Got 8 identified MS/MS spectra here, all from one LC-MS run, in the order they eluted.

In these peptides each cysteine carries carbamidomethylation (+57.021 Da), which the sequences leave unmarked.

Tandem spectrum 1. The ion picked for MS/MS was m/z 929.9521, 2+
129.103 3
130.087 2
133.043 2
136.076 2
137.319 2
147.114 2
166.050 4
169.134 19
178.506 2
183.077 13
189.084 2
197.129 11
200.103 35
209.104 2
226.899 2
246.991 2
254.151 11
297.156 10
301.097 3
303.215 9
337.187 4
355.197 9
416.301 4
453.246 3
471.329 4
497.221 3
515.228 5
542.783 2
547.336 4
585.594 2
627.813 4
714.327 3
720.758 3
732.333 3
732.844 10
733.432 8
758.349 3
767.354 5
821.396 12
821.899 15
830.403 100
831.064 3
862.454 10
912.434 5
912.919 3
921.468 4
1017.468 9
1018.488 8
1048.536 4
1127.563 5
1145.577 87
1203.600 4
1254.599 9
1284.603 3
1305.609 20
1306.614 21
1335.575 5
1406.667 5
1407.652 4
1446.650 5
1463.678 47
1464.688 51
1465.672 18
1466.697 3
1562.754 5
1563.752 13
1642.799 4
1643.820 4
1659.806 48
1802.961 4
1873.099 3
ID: AQPVGTCPGEEWMIRK - high, 99%
Fragment annotation: {"y1-H2O": 129.10, "y1-NH3": 130.09, "imm. C(cam)": 133.04, "y1": 147.11, "internal-PV-CO": 169.13, "b2-NH3": 183.08, "internal-PV": 197.13, "b2": 200.10, "internal-PVG": 254.15, "b3": 297.16, "y2": 303.22, "internal-PVGT": 355.20, "y3": 416.30, "b5": 453.25, "internal-PVGTC": 515.23, "y4": 547.34, "b7": 714.33, "y12(2+)": 732.33, "y14-H2O(2+)": 821.40, "y14-NH3(2+)": 821.90, "y14(2+)": 830.40, "y6": 862.45, "y8": 1048.54, "y9-H2O": 1127.56, "y9": 1145.58, "y10": 1305.61, "y10+i": 1306.61, "y11": 1406.67, "y12-NH3": 1446.65, "y12": 1463.68, "y12+i": 1464.69, "y13": 1562.75, "y14-NH3": 1642.80, "y14": 1659.81}

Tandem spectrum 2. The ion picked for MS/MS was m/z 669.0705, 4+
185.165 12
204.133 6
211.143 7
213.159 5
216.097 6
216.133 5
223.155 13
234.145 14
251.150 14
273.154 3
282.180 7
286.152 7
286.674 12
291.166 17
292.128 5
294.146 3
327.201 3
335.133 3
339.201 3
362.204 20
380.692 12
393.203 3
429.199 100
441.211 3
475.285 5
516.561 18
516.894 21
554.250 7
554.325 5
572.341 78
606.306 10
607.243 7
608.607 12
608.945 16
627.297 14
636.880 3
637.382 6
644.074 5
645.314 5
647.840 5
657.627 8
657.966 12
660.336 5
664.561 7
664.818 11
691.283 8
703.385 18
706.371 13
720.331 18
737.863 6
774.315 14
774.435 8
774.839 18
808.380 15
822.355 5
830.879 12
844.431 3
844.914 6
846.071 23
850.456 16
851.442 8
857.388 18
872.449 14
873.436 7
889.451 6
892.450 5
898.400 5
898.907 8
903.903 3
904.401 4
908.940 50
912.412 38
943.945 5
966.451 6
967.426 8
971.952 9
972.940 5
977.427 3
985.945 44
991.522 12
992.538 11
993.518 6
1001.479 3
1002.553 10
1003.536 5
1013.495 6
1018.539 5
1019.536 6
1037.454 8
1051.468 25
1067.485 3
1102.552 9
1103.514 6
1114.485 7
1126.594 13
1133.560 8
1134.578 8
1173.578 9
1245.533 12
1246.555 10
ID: HLDRGYN[Deamidated]SCARTDLYFMPLAGSK - high, 99%
Fragment annotation: {"internal-PL": 211.14, "internal-AGS": 216.10, "y2-H2O": 216.13, "a2": 223.16, "y2": 234.15, "b2": 251.15, "y3-H2O": 273.15, "internal-PLA": 282.18, "y6(2+)": 286.67, "y3": 291.17, "internal-PLAG": 339.20, "y4": 362.20, "b7(2+)": 429.20, "y5": 475.29, "b13(3+)": 516.56, "b13(3+)+i": 516.89, "b14(3+)": 554.25, "y6-H2O": 554.33, "y6": 572.34, "b15(3+)": 608.61, "b15(3+)+i": 608.95, "b16(3+)": 657.63, "b16(3+)+i": 657.97, "p-H2O(4+)": 664.56, "p-NH3(4+)": 664.82, "y7": 703.39, "y21(3+)": 808.38, "b14-NH3(2+)": 822.36, "b14(2+)": 830.88, "y22(3+)": 846.07, "y8": 850.46, "b7": 857.39, "b15-NH3(2+)": 903.90, "b15-NH3(2+)+i": 904.40, "y16(2+)": 908.94, "b15(2+)": 912.41, "y17(2+)": 966.45, "b16-NH3(2+)": 977.43, "b16(2+)": 985.95, "b17(2+)": 1051.47, "y19-H2O(2+)": 1067.49, "y10": 1126.59}

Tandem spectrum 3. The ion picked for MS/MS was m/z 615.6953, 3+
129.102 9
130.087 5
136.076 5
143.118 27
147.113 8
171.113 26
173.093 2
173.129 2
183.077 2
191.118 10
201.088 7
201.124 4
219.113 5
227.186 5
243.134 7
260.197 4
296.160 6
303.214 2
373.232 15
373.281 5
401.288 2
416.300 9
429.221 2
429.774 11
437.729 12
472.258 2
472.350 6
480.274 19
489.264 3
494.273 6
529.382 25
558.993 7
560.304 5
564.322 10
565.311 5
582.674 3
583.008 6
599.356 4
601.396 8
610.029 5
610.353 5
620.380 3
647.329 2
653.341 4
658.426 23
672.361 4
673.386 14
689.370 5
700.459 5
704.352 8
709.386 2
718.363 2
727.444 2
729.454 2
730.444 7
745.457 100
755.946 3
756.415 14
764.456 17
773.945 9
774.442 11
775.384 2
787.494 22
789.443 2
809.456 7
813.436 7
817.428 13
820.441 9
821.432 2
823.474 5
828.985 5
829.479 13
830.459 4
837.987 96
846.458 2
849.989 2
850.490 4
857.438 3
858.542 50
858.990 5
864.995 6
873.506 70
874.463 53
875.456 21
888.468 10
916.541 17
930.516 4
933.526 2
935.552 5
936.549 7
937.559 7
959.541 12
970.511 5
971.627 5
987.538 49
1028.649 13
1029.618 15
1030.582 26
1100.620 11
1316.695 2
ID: VAFNRTQGLLSEILRK - high, 99%
Fragment annotation: {"y1-H2O": 129.10, "y1-NH3": 130.09, "a2": 143.12, "y1": 147.11, "b2": 171.11, "internal-LS-CO": 173.13, "internal-AF-CO": 191.12, "internal-LS": 201.12, "internal-AF": 219.11, "internal-EI": 243.13, "y2": 303.21, "y6(2+)": 373.23, "y3": 416.30, "b8-NH3(2+)": 429.22, "y7(2+)": 429.77, "b8(2+)": 437.73, "b9(2+)": 494.27, "y4": 529.38, "y14(3+)": 558.99, "y15(3+)": 582.67, "y11-H2O(2+)": 620.38, "y5": 658.43, "b6": 689.37, "y6-H2O": 727.44, "y6": 745.46, "y13-NH3(2+)": 755.95, "y13(2+)": 764.46, "a7": 789.44, "b7": 817.43, "y14-H2O(2+)": 828.99, "y14-NH3(2+)": 829.48, "y14(2+)": 837.99, "b15(2+)": 849.99, "b15(2+)+i": 850.49, "y7": 858.54, "y15-NH3(2+)": 865.00, "y15(2+)": 873.51, "a9": 959.54, "b9-NH3": 970.51, "y8": 971.63, "b9": 987.54, "y9": 1028.65, "b10": 1100.62, "b12": 1316.70}

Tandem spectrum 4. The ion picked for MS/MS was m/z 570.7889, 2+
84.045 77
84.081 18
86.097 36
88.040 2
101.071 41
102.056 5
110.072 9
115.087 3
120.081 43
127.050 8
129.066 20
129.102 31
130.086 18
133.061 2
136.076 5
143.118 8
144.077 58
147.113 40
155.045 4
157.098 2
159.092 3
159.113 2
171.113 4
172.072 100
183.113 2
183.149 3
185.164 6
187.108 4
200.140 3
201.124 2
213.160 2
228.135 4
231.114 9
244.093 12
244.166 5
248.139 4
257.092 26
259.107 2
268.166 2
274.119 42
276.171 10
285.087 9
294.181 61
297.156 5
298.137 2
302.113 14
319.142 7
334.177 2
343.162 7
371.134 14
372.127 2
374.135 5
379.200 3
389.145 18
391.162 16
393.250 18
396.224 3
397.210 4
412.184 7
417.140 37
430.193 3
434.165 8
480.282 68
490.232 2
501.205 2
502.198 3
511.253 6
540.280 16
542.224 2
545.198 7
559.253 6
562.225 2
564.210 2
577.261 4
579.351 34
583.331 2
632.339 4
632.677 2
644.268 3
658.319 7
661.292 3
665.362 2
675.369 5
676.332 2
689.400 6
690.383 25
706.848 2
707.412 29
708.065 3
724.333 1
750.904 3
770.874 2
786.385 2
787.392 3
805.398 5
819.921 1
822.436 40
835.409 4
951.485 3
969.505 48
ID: [Carbamyl]-QFDQVSVFK - high, 99%
Fragment annotation: {"imm. Q-NH3": 84.05, "imm. K-NH3": 84.08, "imm. D": 88.04, "imm. Q": 101.07, "imm. F": 120.08, "y1-H2O": 129.10, "y1-NH3": 130.09, "a1": 144.08, "y1": 147.11, "internal-VS-CO": 159.11, "b1": 172.07, "internal-VS": 187.11, "internal-QV-CO": 200.14, "internal-QV": 228.14, "internal-DQ": 244.09, "y2-H2O": 276.17, "y2": 294.18, "b2-NH3": 302.11, "b2": 319.14, "internal-SVF": 334.18, "internal-DQV": 343.16, "internal-FDQ": 391.16, "y3": 393.25, "b3-NH3": 417.14, "internal-DQVS": 430.19, "b3": 434.17, "y4": 480.28, "internal-FDQV": 490.23, "b4-NH3": 545.20, "b4": 562.23, "y5": 579.35, "b5-NH3": 644.27, "b5": 661.29, "y6-H2O": 689.40, "y6-NH3": 690.38, "y6": 707.41, "y7": 822.44, "y8": 969.51}

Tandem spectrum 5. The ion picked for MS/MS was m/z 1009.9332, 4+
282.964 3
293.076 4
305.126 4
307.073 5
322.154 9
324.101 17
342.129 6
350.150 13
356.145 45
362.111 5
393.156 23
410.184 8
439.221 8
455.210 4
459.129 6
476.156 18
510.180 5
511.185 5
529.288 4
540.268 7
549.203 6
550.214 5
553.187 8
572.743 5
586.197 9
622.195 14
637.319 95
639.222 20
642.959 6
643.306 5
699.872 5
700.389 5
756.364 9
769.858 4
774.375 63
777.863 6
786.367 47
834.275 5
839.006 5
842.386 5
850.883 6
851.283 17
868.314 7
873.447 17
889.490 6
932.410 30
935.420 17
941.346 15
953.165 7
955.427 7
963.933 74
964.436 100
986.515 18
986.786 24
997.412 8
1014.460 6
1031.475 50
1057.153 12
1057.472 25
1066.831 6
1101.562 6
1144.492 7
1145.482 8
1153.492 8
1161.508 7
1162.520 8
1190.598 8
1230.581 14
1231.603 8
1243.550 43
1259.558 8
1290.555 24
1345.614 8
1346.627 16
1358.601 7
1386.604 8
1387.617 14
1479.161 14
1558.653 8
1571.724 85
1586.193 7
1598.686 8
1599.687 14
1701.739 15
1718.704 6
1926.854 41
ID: [Carbamyl]-WYCSNNPDPQFRNCEVPEEPEDEDLVHPTYEK - high, 99%
Fragment annotation: {"internal-YC": 324.10, "internal-PED": 342.13, "internal-PEE": 356.15, "internal-CSN": 362.11, "b2": 393.16, "y3": 439.22, "internal-EVPE": 455.21, "internal-CSNN": 476.16, "internal-PQFR": 529.29, "y4": 540.27, "b3": 553.19, "internal-PEDED": 586.20, "y5": 637.32, "y16(3+)": 642.96, "y6-H2O": 756.36, "y6": 774.38, "y13-NH3(2+)": 777.86, "y13(2+)": 786.37, "y14-NH3(2+)": 842.39, "y14(2+)": 850.88, "b6-NH3": 851.28, "b6": 868.31, "y7": 873.45, "y16-NH3(2+)": 955.43, "y16(2+)": 963.93, "y16(2+)+i": 964.44, "y8": 986.52, "y26(3+)": 1057.15, "y9": 1101.56, "y10": 1230.58, "y11": 1345.61, "y24(2+)": 1479.16, "y13": 1571.72, "y16": 1926.85}

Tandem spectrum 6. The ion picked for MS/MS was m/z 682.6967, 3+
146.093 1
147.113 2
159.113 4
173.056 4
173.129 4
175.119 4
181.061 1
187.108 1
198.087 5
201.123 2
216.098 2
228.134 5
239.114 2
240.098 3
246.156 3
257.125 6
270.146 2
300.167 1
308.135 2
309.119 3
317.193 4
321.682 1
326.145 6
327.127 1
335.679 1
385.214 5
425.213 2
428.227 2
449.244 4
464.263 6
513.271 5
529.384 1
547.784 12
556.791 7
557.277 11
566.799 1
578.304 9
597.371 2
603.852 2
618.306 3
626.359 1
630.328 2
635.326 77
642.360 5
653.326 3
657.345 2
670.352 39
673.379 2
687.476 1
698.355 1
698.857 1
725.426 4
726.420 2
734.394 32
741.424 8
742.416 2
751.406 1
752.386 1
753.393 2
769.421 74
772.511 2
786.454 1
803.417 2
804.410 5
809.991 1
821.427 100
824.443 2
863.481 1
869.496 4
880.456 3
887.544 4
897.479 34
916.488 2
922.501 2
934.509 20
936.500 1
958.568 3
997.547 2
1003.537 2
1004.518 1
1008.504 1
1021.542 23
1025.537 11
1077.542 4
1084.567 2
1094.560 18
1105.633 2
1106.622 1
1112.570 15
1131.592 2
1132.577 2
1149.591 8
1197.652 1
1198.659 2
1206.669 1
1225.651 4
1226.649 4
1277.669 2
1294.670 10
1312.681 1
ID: [Carbamyl]-EVREIVQQSLSVGNFAAR - high, 99%
Fragment annotation: {"internal-SV-CO": 159.11, "b1": 173.06, "internal-SL-CO": 173.13, "y1": 175.12, "internal-SV": 187.11, "internal-QS-H2O": 198.09, "internal-SL": 201.12, "internal-QS": 216.10, "internal-VQ": 228.13, "y2": 246.16, "internal-QQ": 257.13, "y3-NH3": 300.17, "y3": 317.19, "b5(2+)": 335.68, "b6(2+)": 385.21, "b3": 428.23, "b7(2+)": 449.24, "y4": 464.26, "b8(2+)": 513.27, "b9-H2O(2+)": 547.78, "b9(2+)": 556.79, "y5": 578.30, "y6-NH3": 618.31, "y12-H2O(2+)": 630.33, "y6": 635.33, "a5": 642.36, "b5-NH3": 653.33, "b5": 670.35, "y7": 734.39, "a6": 741.42, "b6-H2O": 751.41, "b6": 769.42, "y8-H2O": 803.42, "y8": 821.43, "b7-NH3": 880.46, "b7": 897.48, "y9": 934.51, "a8": 997.55, "y10-H2O": 1003.54, "y10-NH3": 1004.52, "b8-NH3": 1008.50, "y10": 1021.54, "b8": 1025.54, "b9-H2O": 1094.56, "b9": 1112.57, "y11-H2O": 1131.59, "y11-NH3": 1132.58, "y11": 1149.59, "a10": 1197.65, "a10+i": 1198.66, "b10": 1225.65, "b10+i": 1226.65, "y12": 1277.67, "b11-H2O": 1294.67, "b11": 1312.68}

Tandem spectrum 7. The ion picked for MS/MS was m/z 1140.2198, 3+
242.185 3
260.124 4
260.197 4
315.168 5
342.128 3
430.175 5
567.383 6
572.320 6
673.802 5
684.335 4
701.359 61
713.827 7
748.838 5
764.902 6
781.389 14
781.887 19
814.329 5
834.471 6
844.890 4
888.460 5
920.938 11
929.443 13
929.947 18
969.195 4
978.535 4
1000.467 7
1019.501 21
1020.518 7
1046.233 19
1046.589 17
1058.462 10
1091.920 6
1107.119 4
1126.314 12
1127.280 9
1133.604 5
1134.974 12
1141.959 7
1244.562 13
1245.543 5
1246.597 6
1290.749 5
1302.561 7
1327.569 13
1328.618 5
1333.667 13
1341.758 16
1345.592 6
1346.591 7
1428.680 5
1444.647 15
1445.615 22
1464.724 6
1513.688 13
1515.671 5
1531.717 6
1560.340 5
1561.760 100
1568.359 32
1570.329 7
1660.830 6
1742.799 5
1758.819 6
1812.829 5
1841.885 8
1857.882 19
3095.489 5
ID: [Carbamyl]-RLSATEPSDEDTVSLNVPMSNIMEEEQIIK - fairly high, 90%
Fragment annotation: {"y2-H2O": 242.19, "internal-SAT": 260.12, "y2": 260.20, "internal-SLN": 315.17, "internal-PMSN": 430.18, "b5": 572.32, "b6-NH3": 684.34, "b6": 701.36, "b13-H2O(2+)": 713.83, "y13(2+)": 781.39, "y13(2+)+i": 781.89, "y7": 888.46, "b17-NH3(2+)": 920.94, "b17(2+)": 929.44, "b17(2+)+i": 929.95, "b9": 1000.47, "y8": 1019.50, "b11": 1244.56, "b12-H2O": 1327.57, "y11": 1333.67, "b12": 1345.59, "b12+i": 1346.59, "b13": 1444.65, "y12": 1464.72, "b14-H2O": 1513.69, "y13": 1561.76, "y14": 1660.83, "b16": 1758.82, "b17": 1857.88}

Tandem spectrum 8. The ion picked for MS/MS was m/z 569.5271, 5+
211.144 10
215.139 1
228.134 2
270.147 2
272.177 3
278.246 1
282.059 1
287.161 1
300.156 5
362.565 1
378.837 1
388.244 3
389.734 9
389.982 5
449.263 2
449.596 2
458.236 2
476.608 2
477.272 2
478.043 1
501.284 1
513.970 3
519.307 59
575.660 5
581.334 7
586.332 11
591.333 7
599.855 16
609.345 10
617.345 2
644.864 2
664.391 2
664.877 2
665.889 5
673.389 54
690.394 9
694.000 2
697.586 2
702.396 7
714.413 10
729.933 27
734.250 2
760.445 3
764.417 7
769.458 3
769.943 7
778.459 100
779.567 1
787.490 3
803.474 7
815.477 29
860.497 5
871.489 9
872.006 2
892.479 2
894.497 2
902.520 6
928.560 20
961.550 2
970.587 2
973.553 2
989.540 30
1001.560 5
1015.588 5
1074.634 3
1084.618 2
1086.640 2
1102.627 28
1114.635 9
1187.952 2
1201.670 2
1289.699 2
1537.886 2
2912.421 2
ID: SSLFRVLGELWPLFGGRLTKPERGK - high, 99%
Fragment annotation: {"internal-PL": 211.14, "internal-LT": 215.14, "b3-H2O": 270.15, "b5-H2O(2+)": 287.16, "internal-LGE": 300.16, "y12(3+)": 449.26, "y12(3+)+i": 449.60, "y14(3+)": 519.31, "y15(3+)": 581.33, "y5": 586.33, "y11(2+)": 599.86, "b11(2+)": 644.86, "y12-H2O(2+)": 664.39, "y12-NH3(2+)": 664.88, "y12(2+)": 673.39, "b6": 690.39, "y13(2+)": 729.93, "y14-H2O(2+)": 769.46, "y14-NH3(2+)": 769.94, "y14(2+)": 778.46, "b7": 803.47, "y7": 815.48, "b8": 860.50, "y15(2+)": 871.49, "y8": 928.56, "a9": 961.55, "b9": 989.54, "a10": 1074.63, "b10-H2O": 1084.62, "b10": 1102.63, "y14-H2O": 1537.89}

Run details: The biological material was derived from Homo sapiens. Recorded for this sample: strain: U2OS; treatment: untreated; time: 0 h; extract: His10-SUMO-2 conjugate purification (denaturing). Digestion enzyme: trypsin. Fragmentation used: HCD.